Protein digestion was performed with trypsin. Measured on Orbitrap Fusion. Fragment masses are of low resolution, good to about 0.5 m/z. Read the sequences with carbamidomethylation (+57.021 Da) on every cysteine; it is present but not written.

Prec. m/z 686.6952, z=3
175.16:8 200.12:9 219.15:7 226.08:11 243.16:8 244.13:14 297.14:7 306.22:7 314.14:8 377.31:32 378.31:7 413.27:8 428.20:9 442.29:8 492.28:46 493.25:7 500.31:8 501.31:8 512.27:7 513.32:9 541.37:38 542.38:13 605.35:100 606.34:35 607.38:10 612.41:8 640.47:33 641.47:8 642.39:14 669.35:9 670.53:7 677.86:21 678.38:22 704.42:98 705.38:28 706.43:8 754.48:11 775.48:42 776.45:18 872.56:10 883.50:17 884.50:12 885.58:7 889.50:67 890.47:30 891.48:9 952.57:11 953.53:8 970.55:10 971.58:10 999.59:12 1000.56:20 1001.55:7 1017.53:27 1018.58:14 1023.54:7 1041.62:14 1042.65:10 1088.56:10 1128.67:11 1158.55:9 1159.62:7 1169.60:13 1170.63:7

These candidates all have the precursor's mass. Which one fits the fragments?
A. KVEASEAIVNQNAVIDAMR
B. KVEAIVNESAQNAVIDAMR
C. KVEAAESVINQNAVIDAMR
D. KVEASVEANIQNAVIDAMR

Choice B (KVEAIVNESAQNAVIDAMR). Matched b and y ions per candidate: 14 for A, 21 for B, 14 for C and 14 for D.

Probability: 0.99
Assignments: 175.16 is y1, 306.22 is y2, 377.31 is y3, 378.31 is y3 M+1, 428.20 is b4, 442.29 is b8^2, 492.28 is y4, 493.25 is y4 M+1, 500.31 is y9-H2O^2, 512.27 is b10-H2O^2, 541.37 is b5, 542.38 is b5 M+1, 605.35 is y5, 606.34 is y5 M+1, 612.41 is a6, 640.47 is b6, 641.47 is b6 M+1, 642.39 is b12^2, 677.86 is b13^2, 704.42 is y6, 705.38 is y6 M+1, 754.48 is b7, 775.48 is y7, 776.45 is y7 M+1, 872.56 is y8-NH3, 883.50 is b8, 884.50 is b8 M+1, 889.50 is y8, 890.47 is y8 M+1, 952.57 is b9-H2O, 970.55 is b9, 999.59 is y9-H2O, 1000.56 is y9-NH3, 1001.55 is y9-NH3 M+1, 1017.53 is y9, 1018.58 is y9 M+1, 1023.54 is b10-H2O, 1041.62 is b10, 1042.65 is b10 M+1, 1088.56 is y10, 1158.55 is y11-NH3, 1159.62 is y11-NH3 M+1, 1169.60 is b11, 1170.63 is b11 M+1